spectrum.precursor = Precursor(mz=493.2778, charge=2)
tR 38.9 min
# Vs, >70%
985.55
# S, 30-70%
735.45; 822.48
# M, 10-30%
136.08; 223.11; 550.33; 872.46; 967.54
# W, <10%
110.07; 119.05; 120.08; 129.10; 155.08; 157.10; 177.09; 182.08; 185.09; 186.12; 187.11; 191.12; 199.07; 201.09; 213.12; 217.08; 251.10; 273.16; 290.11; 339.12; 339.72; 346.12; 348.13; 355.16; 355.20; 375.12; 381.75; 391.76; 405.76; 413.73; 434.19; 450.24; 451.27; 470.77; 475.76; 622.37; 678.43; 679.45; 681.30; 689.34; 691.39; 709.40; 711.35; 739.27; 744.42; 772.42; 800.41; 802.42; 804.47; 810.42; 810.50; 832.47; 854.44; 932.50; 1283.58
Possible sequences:
1. YSGKVRYI, 0.99
PTMs: none
Chemical formula: C46H72N12O12
Calculated mass: 984.5393 Da
Error: +1.8 ppm
Explained intensity: 70%
Cleavages seen: 6 of 7
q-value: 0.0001
Protein: Eukaryotic translation initiation factor 2-alpha kinase 3 (EIF2AK3, Q9NZJ5)
Location: 208-215
Observed mass: 984.541 Da
Order not fixed by the main ion series: Y7-I8
Fragment matches:
136.08	imm. Y
186.12	int GK
223.11	a2
251.10	b2
273.16	int SGK
290.11	b3-H2O
339.72	y5++
451.27	y3
550.33	y4
678.43	y5
691.39	b6
735.45	y6
804.47	y7-H2O
822.48	y7
985.55	parent

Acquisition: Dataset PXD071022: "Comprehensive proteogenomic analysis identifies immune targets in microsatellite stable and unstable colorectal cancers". The sample analysed here came from Homo sapiens. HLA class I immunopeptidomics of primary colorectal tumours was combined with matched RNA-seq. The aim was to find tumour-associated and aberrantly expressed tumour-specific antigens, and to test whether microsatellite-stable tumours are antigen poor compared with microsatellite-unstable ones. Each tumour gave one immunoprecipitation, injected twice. Experimental condition: material: primary tumor tissue (colon); clinical group: colorectal adenocarcinoma; extract: HLA class I peptides (W6/32 immunoprecipitation). A protease was not used on the sample before the peptides were measured. Acquired on Orbitrap Ascend.